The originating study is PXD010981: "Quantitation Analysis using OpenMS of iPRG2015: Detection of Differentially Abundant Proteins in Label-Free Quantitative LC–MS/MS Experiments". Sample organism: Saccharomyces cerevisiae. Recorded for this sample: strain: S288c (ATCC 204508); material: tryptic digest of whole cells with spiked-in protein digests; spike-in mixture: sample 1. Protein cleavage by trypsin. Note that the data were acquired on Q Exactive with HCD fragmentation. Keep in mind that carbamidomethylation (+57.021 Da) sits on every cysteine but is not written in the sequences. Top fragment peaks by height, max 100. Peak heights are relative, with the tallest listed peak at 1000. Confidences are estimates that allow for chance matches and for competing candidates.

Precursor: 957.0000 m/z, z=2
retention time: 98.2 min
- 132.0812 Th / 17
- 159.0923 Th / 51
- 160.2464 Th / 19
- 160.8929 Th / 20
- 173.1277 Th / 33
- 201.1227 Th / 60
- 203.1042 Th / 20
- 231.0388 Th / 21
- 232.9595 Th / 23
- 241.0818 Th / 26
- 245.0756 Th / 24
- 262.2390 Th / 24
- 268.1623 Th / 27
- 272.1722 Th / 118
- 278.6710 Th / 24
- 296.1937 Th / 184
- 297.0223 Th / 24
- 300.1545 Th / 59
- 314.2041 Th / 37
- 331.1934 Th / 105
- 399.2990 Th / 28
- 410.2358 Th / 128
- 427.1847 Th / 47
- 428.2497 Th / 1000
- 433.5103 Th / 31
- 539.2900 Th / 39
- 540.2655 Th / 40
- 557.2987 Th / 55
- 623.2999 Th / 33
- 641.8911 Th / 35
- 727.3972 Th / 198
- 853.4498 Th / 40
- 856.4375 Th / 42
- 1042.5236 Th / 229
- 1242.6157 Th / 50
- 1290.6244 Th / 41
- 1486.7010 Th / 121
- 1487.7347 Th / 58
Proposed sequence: LSIIDETVWEGIEPPSK
Match confidence: very strong
Modifications: none
Chemical formula: C87H137N19O29
Theoretical neutral mass: 1911.9830 Da
Precursor error: +1.3 ppm
Cleavages seen: 10 of 16
Protein's organism: Saccharomyces cerevisiae
Neutral mass: 1911.985 Da
Stretches of unproven order: L1-S2, D5-E6, T7-V8, G11-I12, P15-K17
Explained peaks: y3 (331.1934) | y4 (428.2497) | y5 (557.2987) | y7 (727.3972) | y8 (856.4375) | y9 (1042.5236) | y11 (1242.6157) | y13 (1486.7010) | b2 (201.1227) | b3 (314.2041) | y4-H2O (410.2358) | y5-H2O (539.2900) | y5-NH3 (540.2655) | b3-H2O (296.1937) | b8-H2O (853.4498) | a2 (173.1277) | internal-DE (245.0756) | internal-EGI (300.1545) | imm W (159.0923)